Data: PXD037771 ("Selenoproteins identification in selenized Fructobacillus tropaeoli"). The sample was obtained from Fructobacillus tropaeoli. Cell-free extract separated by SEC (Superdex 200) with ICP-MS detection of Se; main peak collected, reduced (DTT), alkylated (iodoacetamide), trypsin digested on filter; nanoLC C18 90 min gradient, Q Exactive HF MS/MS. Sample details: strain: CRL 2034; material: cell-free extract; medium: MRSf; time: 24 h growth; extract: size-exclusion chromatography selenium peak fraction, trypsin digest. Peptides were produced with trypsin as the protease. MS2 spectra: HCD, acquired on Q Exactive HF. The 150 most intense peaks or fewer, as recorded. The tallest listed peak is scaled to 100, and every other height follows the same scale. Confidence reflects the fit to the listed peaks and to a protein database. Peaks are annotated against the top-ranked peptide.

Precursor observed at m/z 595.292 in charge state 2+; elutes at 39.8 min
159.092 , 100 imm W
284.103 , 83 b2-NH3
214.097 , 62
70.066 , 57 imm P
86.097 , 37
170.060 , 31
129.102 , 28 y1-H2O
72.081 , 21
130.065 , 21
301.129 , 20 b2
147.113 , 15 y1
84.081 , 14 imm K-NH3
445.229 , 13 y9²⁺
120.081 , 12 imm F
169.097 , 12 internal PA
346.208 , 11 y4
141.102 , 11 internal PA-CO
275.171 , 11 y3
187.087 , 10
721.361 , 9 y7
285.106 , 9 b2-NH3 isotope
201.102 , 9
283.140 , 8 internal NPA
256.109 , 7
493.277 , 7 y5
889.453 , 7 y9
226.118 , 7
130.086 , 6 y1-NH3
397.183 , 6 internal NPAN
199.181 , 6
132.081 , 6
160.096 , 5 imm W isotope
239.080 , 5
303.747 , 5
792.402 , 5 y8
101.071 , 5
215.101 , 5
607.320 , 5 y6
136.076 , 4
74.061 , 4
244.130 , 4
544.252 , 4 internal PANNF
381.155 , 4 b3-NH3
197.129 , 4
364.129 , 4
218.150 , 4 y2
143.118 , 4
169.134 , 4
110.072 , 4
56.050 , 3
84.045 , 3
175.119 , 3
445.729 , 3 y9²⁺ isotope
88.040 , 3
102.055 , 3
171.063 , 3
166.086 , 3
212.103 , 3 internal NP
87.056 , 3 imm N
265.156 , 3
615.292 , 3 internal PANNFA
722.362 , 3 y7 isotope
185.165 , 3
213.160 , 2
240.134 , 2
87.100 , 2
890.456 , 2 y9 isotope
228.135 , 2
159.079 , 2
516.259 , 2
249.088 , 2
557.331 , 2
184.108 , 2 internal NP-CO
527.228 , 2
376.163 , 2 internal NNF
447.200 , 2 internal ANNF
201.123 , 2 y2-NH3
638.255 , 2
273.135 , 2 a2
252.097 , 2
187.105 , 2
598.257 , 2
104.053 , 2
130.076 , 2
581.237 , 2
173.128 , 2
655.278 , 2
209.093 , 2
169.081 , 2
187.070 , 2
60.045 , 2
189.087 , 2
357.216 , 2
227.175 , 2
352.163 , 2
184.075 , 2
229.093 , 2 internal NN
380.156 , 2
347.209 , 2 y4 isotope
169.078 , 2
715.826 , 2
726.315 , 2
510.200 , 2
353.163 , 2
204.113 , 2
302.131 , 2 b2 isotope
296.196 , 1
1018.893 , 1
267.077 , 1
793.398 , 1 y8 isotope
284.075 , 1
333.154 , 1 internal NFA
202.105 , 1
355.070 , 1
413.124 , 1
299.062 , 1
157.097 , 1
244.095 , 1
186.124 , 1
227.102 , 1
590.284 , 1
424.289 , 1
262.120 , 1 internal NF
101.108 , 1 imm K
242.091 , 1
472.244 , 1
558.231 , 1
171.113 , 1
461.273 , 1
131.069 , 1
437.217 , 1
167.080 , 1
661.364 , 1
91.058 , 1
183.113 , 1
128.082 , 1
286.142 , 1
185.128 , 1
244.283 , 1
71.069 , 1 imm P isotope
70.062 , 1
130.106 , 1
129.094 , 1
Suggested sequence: WNPANNFAGAK (prob. 0.99)
Mods: none; Elemental formula: C54H76N16O15; Calculated mass: 1188.5676 Da; Explained intensity: 56%; Backbone bonds with an ion: 9 of 10; Protein: Contains 28 RHS repeats (RhsA) (R53137_KAKDMLNK_00832, A0ABM9MUM6); Residues: 1302-1312; Species: Fructobacillus tropaeoli